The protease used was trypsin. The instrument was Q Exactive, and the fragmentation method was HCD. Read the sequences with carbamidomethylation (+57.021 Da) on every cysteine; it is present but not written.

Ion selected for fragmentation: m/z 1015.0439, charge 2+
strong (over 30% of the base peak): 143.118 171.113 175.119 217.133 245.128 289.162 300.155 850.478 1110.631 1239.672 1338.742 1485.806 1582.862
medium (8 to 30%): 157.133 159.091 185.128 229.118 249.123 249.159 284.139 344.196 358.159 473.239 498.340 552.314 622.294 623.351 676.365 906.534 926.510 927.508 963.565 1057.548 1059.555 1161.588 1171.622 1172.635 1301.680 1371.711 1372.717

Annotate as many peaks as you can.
{"y1": 175.119, "y4": 552.314, "y5": 623.351, "y7": 850.478, "y8": 963.565, "y9": 1110.631, "y10": 1239.672, "y11": 1338.742, "y12": 1485.806, "y13": 1582.862, "b2": 171.113, "b3": 300.155, "b10-18": 1161.588, "a2": 143.118, "LA-28 internal": 157.133, "LA internal": 185.128, "FP-28 internal": 217.133, "VE internal": 229.118, "FP internal": 245.128, "PFV internal": 344.196, "PFVE internal": 473.239}

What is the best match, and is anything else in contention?
GIEFPFVEFINLATLYR
Match confidence: firm
Not ruled out: none close

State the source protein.
Exonuclease (VSAL_I1823, B6ENL5), residues 123 to 139.

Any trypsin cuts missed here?
There are none.

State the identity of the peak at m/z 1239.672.
The ion y10 accounts for m/z 1239.672: the last 10 residues (EFINLATLYR), charge 1+.

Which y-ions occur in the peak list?
y1, y4, y5, y7, y8, y9, y10, y11, y12 and y13.